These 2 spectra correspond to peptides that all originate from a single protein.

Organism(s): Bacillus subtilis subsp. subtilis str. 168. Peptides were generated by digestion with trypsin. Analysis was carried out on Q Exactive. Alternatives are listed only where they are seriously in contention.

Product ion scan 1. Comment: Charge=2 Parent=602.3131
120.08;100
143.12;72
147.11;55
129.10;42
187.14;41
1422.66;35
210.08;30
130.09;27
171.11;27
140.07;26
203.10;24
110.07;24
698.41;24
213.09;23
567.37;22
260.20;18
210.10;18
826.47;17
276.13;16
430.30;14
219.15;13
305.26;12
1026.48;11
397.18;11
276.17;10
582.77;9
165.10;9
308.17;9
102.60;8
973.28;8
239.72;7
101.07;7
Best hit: ETFQMHGILK
Probability correct: 99%
Matched peaks:
120.08;100 Imm-F
143.12;72 int. GI-CO
147.11;55 y1+
129.10;42 y1-H2O+
187.14;41 none
1422.66;35 none
210.08;30 none
130.09;27 y1-NH3+
171.11;27 int. GI
140.07;26 none
203.10;24 a2+
110.07;24 Imm-H
698.41;24 y6+
213.09;23 b2-H2O+
567.37;22 y5+
260.20;18 y2+
210.10;18 none
826.47;17 y7+
276.13;16 int. FQ
430.30;14 y4+
219.15;13 none
305.26;12 none
1026.48;11 none
397.18;11 none
276.17;10 none
582.77;9 none
165.10;9 none
308.17;9 int. HGI
102.60;8 none
973.28;8 none
239.72;7 none
101.07;7 Imm-Q

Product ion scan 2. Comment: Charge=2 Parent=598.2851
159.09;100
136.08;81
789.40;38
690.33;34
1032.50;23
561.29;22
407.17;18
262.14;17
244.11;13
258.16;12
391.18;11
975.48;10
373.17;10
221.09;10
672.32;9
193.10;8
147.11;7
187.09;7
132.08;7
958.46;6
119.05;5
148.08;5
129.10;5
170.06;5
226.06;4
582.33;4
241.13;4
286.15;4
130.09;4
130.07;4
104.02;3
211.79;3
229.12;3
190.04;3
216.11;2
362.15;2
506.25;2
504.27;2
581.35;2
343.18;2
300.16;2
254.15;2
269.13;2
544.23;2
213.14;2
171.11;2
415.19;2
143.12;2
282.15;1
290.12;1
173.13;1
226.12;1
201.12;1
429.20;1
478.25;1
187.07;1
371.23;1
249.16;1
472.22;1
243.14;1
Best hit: YGWVEGIEDK
Probability correct: 99%
Matched peaks:
159.09;100 Imm-W
136.08;81 Imm-Y
789.40;38 y7+
690.33;34 y6+
1032.50;23 y9+
561.29;22 y5+
407.17;18 b3+
262.14;17 y2+
244.11;13 int. GW
258.16;12 none
391.18;11 y3+
975.48;10 y8+
373.17;10 y3-H2O+
221.09;10 b2+
672.32;9 y6-H2O+
193.10;8 a2+
147.11;7 y1+
187.09;7 none
132.08;7 none
958.46;6 y8-NH3+
119.05;5 none
148.08;5 none
129.10;5 y1-H2O+
170.06;5 none
226.06;4 none
582.33;4 none
241.13;4 none
286.15;4 none
130.09;4 y1-NH3+
130.07;4 none
104.02;3 none
211.79;3 none
229.12;3 int. VE
190.04;3 none
216.11;2 int. GW-CO
362.15;2 none
506.25;2 b4+
504.27;2 y4+
581.35;2 none
343.18;2 int. GWV
300.16;2 int. EGI
254.15;2 none
269.13;2 none
544.23;2 none
213.14;2 none
171.11;2 int. GI
415.19;2 int. GIED
143.12;2 int. GI-CO
282.15;1 int. EGI-H2O
290.12;1 none
173.13;1 none
226.12;1 none
201.12;1 int. VE-CO
429.20;1 int. EGIE
478.25;1 a4+
187.07;1 int. EG
371.23;1 none
249.16;1 none
472.22;1 int. GWVE
243.14;1 int. IE

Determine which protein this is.
Sulfite reductase [NADPH] hemoprotein beta-component (cysI, O32213).

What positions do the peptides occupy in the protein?
ETFQMHGILK (115-124), YGWVEGIEDK (346-355).

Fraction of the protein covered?
The peptides cover 20 of the 571 residues, i.e. 4%.